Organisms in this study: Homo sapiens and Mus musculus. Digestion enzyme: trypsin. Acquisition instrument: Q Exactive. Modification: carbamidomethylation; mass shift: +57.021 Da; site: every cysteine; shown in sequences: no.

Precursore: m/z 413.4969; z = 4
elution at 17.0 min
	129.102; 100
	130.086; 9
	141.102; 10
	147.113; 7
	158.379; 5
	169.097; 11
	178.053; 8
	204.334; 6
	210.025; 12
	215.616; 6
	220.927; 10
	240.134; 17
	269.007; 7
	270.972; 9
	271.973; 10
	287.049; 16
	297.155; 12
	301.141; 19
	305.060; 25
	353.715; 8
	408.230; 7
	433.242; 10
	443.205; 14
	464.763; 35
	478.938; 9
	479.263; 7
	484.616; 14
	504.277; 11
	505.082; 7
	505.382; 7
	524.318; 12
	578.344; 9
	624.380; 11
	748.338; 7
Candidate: KAPAQKVPAQKATGQK
Certainty: good, 90%
Chemical formula: C72H127N23O21
Theoretical neutral mass: 1649.9577 Da
Share of listed intensity explained: 56%
Backbone bonds with an ion: 7 of 15
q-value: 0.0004
Observed mass: 1649.958 Da
Labelled peaks: y1-H2O at 129.102, y9++ at 464.763, b5-NH3++ at 240.134, y14+++ at 484.616, internal PAQ at 297.155, internal PAQKV at 524.318, b6 at 624.380, y5 at 504.277, y4 at 433.242, y1-NH3 at 130.086, y11++ at 578.344, b7-NH3++ at 353.715, b5-NH3 at 479.263, y1 at 147.113